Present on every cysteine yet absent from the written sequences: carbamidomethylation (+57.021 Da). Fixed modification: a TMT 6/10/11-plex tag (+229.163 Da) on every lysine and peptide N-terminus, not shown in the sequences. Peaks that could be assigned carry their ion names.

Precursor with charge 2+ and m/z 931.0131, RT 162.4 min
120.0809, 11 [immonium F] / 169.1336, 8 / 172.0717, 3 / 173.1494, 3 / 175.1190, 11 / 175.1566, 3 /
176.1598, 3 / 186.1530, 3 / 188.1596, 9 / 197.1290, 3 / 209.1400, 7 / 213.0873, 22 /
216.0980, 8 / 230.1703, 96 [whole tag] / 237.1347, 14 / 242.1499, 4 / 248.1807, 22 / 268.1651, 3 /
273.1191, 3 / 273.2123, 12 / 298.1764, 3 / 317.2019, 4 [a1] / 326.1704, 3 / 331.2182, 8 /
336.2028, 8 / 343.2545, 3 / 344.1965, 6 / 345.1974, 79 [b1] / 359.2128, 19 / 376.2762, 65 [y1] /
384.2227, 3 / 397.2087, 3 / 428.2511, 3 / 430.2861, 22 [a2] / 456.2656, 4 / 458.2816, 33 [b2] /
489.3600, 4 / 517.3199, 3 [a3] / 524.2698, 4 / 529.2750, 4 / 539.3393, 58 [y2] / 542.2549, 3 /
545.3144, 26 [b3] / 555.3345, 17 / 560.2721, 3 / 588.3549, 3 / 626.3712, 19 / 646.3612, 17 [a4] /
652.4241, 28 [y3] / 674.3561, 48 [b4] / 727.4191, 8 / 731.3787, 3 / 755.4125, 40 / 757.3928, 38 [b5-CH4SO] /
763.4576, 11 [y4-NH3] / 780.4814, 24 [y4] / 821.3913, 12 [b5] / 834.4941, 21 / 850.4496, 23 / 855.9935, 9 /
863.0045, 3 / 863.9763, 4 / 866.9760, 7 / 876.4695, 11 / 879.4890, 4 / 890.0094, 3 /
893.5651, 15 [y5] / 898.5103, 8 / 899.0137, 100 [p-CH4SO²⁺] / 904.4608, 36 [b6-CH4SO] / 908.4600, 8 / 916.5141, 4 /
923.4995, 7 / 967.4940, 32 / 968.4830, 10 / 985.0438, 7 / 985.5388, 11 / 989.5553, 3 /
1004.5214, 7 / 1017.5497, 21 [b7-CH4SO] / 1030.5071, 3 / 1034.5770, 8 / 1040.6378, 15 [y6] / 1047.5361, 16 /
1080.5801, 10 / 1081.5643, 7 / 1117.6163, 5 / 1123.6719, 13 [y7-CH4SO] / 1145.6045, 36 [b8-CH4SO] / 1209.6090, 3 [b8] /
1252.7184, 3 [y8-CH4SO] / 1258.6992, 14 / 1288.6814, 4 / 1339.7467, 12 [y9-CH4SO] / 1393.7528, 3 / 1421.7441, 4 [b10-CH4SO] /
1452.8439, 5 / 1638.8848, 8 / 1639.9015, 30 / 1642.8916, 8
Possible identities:
1. DISEM[Oxidation]FLQIYK - confident, 99%
PTMs: oxidation on M5; Explained intensity: 58%; Cleavages seen: 10 of 10; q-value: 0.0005; Taxon: Homo sapiens; Measured neutral mass: 1860.012 Da; Stretches of unproven order: none

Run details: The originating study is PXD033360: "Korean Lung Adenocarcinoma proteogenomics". The origin of the sample is Homo sapiens. Sample conditions: material: lung tissue; clinical group: never-smoker lung adenocarcinoma without EGFR or ALK alteration; extract: tryptic peptides, high-pH reversed-phase fraction, global proteome; fraction: 6. Peptides were generated by digestion with trypsin. MS instrument: Q Exactive | fragmentation: HCD.